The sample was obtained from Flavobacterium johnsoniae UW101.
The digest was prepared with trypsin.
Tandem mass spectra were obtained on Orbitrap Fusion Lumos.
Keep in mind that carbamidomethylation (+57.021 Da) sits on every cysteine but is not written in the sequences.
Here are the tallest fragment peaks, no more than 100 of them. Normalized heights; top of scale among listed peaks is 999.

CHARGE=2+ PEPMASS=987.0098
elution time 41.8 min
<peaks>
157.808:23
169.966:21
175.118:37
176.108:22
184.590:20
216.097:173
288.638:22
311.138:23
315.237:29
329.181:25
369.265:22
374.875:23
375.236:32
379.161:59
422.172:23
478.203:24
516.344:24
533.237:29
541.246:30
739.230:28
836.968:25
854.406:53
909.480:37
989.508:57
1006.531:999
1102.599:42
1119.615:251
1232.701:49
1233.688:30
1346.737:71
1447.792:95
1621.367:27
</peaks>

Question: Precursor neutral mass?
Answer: Mass (neutral) 1972.005 Da, computed as (m/z − 1.00728) × 2.

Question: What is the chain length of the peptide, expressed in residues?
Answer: The peptide is 17 residues long.

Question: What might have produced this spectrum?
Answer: SQYFTNLLPGTYNVTVR
Certainty: almost certain
Not ruled out: n/a

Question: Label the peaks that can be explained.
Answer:
175.118	y1 +R
375.236	y3 +TV
909.480	y8
1006.531	y9 +P
1119.615	y10 +L
1232.701	y11 +L
1346.737	y12 +N
1447.792	y13 +T
216.097	b2 +SQ
379.161	b3 +Y
854.406	b7
989.508	y9-17
1102.599	y10-17
311.138	internal-YF
329.181	internal-TNL
533.237	internal-PGTYN